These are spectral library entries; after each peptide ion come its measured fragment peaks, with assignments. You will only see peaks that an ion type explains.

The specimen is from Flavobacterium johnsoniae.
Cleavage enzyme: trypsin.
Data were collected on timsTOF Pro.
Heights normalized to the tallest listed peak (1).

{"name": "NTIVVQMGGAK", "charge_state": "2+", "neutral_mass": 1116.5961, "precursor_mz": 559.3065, "peaks": [[789.430, 1.000, "y8"], [690.361, 0.947, "y7"], [902.510, 0.763, "y9"], [591.294, 0.337, "y6"], [550.301, 0.213, "parent-H2O++"], [311.170, 0.190, "b3-H2O"], [463.230, 0.154, "y5"], [332.192, 0.149, "y4"], [574.270, 0.143, "y6-NH3"], [428.253, 0.110, "b4"], [329.182, 0.098, "b3"], [1003.561, 0.035, "y10"], [451.761, 0.033, "y9++"], [502.284, 0.023, "y10++"], [345.687, 0.019, "y7++"]]}
Reliability: very strong, 99%

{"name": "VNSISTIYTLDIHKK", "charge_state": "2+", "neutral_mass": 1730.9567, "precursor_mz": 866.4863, "peaks": [[1731.961, 1.000, "parent"], [1017.573, 0.268, "y8"], [753.457, 0.108, "y6"], [396.223, 0.075, "b4-H2O"], [525.358, 0.073, "y4"], [640.381, 0.073, "y5"], [1318.737, 0.070, "y11"], [857.985, 0.065, "parent-NH3++"], [854.495, 0.052, "y7"], [412.274, 0.046, "y3"], [1130.670, 0.045, "y9"], [386.242, 0.039, "a4"], [735.456, 0.031, "y6-H2O"], [1518.842, 0.030, "y13"], [584.298, 0.028, "b6-H2O"], [414.234, 0.027, "b4"], [602.314, 0.027, "b6"], [697.384, 0.023, "b7-H2O"], [1231.705, 0.015, "y10"], [857.487, 0.015, "parent-H2O++"], [1112.640, 0.014, "y9-H2O"], [999.562, 0.012, "y8-H2O"], [301.150, 0.011, "b3"]]}
Reliability: very strong, 99%

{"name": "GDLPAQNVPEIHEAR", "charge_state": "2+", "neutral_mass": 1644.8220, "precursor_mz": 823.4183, "peaks": [[1645.836, 1.000, "parent"], [1360.680, 0.501, "y12"], [851.435, 0.266, "y7"], [1473.782, 0.148, "y13"], [795.401, 0.076, "b8"], [512.259, 0.073, "y4"], [510.269, 0.049, "int. PAQNV"], [950.514, 0.041, "y8"], [1064.553, 0.040, "y9"], [814.896, 0.040, "parent-NH3++"], [778.378, 0.039, "b8-NH3"], [454.232, 0.031, "b5"], [411.200, 0.029, "int. PAQN"], [582.293, 0.028, "b6"], [383.193, 0.027, "b4"], [754.384, 0.025, "y6"], [625.342, 0.022, "y5"], [1246.626, 0.021, "y11-NH3"], [375.200, 0.017, "y3"], [554.293, 0.015, "a6"], [814.407, 0.014, "parent-H2O++"], [596.804, 0.013, "y10++"], [1192.618, 0.012, "y10"]]}
Reliability: very strong, 99%

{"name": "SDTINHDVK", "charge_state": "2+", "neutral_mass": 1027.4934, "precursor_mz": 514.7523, "peaks": [[826.441, 1.000, "y7"], [612.308, 0.916, "y5"], [783.325, 0.783, "b7"], [725.387, 0.499, "y6"], [367.135, 0.307, "int. NHD"], [304.115, 0.299, "b3"], [766.300, 0.282, "b7-NH3"], [498.264, 0.273, "y4"], [595.278, 0.212, "y5-NH3"], [882.390, 0.185, "b8"], [246.182, 0.139, "y2"], [480.222, 0.120, "int. INHD"], [809.416, 0.119, "y7-NH3"], [941.464, 0.104, "y8"], [923.447, 0.098, "y8-H2O"], [361.211, 0.097, "y3"], [531.232, 0.067, "b5"], [286.101, 0.060, "b3-H2O"], [708.368, 0.059, "y6-NH3"], [404.724, 0.041, "y7-H2O++"], [865.371, 0.032, "b8-NH3"]]}
Reliability: very strong, 99%